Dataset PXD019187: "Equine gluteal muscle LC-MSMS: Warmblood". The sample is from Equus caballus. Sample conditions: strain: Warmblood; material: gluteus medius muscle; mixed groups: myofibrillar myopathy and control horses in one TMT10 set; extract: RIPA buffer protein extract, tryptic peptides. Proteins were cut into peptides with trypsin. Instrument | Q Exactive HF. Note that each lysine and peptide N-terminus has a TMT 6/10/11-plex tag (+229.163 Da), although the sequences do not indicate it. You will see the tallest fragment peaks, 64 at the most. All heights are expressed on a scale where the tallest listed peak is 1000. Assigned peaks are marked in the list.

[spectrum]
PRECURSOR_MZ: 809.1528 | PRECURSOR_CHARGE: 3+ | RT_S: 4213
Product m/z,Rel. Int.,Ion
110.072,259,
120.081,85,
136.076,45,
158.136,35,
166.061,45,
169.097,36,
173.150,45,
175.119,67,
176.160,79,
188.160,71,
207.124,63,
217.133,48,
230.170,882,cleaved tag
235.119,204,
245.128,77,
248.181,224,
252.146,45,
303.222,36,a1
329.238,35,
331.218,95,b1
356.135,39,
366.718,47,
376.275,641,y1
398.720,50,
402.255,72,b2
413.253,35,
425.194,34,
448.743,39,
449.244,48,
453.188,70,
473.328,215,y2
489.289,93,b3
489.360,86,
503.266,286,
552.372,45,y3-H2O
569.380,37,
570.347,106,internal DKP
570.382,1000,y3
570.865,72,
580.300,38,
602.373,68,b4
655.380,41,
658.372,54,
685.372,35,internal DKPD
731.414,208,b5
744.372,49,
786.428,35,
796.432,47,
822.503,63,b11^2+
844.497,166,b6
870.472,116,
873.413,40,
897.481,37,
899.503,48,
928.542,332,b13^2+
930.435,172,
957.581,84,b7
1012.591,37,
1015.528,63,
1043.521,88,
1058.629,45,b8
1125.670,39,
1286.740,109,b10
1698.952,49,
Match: TASIEIITLDKPDPPK
Confidence: 99%
Competing matches: none
Monoisotopic mass: 2424.4448 Da
Error: -3.4 ppm
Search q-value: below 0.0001
Source protein: Titin (TTN, A0A5F5PKC5)
Protein positions: 24202-24217
Measured neutral mass: 2424.437 Da